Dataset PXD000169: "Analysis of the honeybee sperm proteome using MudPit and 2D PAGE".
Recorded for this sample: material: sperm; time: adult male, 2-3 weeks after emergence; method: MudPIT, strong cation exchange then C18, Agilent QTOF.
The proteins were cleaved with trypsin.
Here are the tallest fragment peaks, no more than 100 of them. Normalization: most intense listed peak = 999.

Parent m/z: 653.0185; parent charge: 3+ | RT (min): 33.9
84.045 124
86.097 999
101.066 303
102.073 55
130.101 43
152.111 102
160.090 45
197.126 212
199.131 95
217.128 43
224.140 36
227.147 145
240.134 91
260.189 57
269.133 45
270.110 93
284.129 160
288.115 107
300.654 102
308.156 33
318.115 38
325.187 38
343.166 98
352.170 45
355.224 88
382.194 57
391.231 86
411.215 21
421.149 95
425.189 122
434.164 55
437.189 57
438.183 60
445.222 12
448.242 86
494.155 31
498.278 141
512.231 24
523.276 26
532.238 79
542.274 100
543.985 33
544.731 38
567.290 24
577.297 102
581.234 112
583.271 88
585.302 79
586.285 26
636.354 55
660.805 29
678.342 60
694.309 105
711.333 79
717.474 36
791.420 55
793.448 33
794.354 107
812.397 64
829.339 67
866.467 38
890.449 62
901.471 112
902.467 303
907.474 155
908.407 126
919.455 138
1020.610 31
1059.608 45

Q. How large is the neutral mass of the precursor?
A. Neutral mass = 3 × (m/z − 1.00728) = 1956.034 Da.

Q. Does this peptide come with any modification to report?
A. The answer is no.

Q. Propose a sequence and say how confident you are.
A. LTQWGPEIIQLTEGMIK
Confidence: 99%

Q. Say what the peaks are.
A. 84.045: immonium E-H2O | 86.097: immonium L/I | 101.066: immonium Q | 197.126: b2-H2O | 260.189: y2 | 288.115: int TEG | 325.187: b3-H2O | 355.224: int IIQ | 391.231: y3 | 448.242: y4 | 512.231: b4-NH3 | 577.297: y5 | 586.285: b5 | 678.342: y6 | 791.420: y7 | 794.354: b7-H2O | 812.397: b7 | 901.471: y8-H2O | 902.467: y8-NH3 | 907.474: b8-H2O | 908.407: b8-NH3 | 919.455: y8

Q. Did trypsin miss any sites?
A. Zero.

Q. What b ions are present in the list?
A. b5 and b7.